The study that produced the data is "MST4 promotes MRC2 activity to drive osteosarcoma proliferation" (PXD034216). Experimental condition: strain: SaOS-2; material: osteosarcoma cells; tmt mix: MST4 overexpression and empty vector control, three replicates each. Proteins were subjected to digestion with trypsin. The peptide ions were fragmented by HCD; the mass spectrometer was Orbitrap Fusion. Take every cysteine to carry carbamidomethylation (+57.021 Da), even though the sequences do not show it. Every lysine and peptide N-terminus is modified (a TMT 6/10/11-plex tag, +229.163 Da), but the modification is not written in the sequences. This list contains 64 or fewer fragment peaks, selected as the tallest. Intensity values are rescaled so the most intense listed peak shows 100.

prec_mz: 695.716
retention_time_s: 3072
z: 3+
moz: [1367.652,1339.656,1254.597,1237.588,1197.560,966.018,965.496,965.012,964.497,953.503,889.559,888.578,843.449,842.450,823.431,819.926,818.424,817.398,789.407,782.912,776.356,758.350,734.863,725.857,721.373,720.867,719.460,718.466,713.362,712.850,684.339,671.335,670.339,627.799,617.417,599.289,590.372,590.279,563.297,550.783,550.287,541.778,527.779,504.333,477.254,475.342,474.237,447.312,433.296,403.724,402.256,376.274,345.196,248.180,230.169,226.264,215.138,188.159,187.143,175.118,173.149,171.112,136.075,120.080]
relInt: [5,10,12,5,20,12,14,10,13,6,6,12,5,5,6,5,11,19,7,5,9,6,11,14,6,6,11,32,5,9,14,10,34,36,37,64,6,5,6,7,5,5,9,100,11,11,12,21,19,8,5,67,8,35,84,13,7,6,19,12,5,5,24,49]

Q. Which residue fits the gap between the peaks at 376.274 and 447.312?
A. The observed gap, 71.038, agrees with the residue mass of alanine (A), 71.037.

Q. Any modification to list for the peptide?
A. Yes. To be listed: deamidation on N8.

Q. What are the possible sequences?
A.
- DREGFFTN(+0.98)GLTLGAK: secure

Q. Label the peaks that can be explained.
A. 376.27 (y1 +K) | 447.31 (y2 +A) | 504.33 (y3 +G) | 617.42 (y4 +L) | 718.47 (y5 +T) | 888.58 (y7 +GL) | 345.20 (b1 +D) | 541.78 (b7++) | 1197.56 (b8 +N(+0.98)) | 599.29 (b8++) | 1254.60 (b9 +G) | 627.80 (b9++) | 684.34 (b10++ +L) | 734.86 (b11++ +T) | 819.93 (b13++ +LG) | 670.34 (b4-NH3) | 817.40 (b5-NH3) | 590.28 (b8-H2O++) | 725.86 (b11-H2O++) | 171.11 (internal-GL) | 187.14 (internal-LT-CO) | 215.14 (internal-LT) | 120.08 (imm F) | 230.17 (cleaved tag)

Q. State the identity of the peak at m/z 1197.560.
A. The m/z 1197.560 peak is b8, meaning the first 8 residues (DREGFFTN), charge 1+.